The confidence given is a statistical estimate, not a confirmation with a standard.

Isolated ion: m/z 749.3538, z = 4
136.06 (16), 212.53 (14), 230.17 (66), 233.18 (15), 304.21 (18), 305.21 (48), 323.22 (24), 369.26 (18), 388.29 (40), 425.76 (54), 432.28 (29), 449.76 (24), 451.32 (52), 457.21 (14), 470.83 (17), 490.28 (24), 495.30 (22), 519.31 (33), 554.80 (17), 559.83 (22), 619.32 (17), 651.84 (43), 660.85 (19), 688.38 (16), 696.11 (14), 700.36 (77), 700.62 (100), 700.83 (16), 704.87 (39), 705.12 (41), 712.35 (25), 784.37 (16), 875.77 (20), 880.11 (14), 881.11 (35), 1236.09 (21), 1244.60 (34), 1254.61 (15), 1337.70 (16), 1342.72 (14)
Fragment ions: y1 +K(tmtpro) (451.32), y2(2+) +R (304.21), y5(2+) +GGE (425.76), y6(2+) +E (490.28), y7(2+) +E (554.80), y8(2+) +E (619.32), y10(2+) +GE (712.35), b1(2+) +(tmtpro)-K(tmtpro) (369.26), b3-H3PO4(2+) (432.28), cleaved tag (305.21)
Candidates, best first:
1. (tmtpro)-K(tmtpro)GS(ph)GS(ph)EQEGEEEEGGERK(tmtpro) - 99%
Formula: C98[13C]21H197N27[15N]6O51P2
Explained intensity: 26%
Backbone bonds with an ion: 8 of 17
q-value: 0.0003
From protein: RNA polymerase-associated protein CTR9 homolog (Ctr9, Q62018)
Organism: Mus musculus
Precursor neutral mass: 2993.386 Da
Order taken from the database: G2-E8, G9-E10, G14-E16

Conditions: The sample originates from Mus musculus. Conditions of this sample: run type: fraction series; material: leukemia cells from xenograft; health: CRLF2-rearranged Ph-like B-cell acute lymphoblastic leukemia; treatment: ruxolitinib in vivo; extract: TiO2 phosphopeptide enrichment; mixed channels: ruxolitinib 0, 3, 7, 28, 56 days in two xenograft models; fraction: 20. Proteins were proteolysed with trypsin. Fragmentation by HCD; spectra measured on Q Exactive HF.